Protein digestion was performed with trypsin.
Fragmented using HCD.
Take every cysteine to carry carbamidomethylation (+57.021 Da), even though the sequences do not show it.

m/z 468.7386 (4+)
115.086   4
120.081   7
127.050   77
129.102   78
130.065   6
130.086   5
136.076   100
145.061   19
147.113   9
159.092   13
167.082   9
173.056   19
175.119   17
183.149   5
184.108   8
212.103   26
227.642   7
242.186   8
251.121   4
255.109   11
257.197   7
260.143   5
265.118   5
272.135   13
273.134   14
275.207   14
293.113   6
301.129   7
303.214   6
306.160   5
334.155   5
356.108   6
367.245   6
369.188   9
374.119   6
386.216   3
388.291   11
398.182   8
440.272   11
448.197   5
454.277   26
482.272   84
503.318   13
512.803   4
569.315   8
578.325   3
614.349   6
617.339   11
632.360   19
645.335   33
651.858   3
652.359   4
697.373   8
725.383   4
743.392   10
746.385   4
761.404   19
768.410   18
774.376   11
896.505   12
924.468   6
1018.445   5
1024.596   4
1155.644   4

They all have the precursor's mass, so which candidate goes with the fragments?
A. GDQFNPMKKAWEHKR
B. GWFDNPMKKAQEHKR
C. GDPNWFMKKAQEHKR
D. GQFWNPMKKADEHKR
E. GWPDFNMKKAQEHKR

C

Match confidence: near certain, 99%
Fragment annotation: F immonium at 120.081 | a2 at 145.061 | W immonium at 159.092 | b2 at 173.056 | y1 at 175.119 | y2 at 303.214 | y3 at 440.272 | y8^2 at 512.803 | y4 at 569.315 | y9^2 at 578.325 | y10^2 at 651.858 | y10^2 M+1 at 652.359 | y5 at 697.373 | y6 at 768.410 | y7 at 896.505 | y8 at 1024.596 | y9 at 1155.644
Further peaks fit a co-eluting peptide: DRPIYEEDLKK/3 at m/z 469.25, with y1 at 147.113 | b2 at 272.135 | y2 at 275.207 | b3 at 369.188 | y3 at 388.291 | b4 at 482.272 | y4 at 503.318 | y5 at 632.360 | b5 at 645.335 | y6 at 761.404 | b6 at 774.376 | y7 at 924.468 | b8 at 1018.445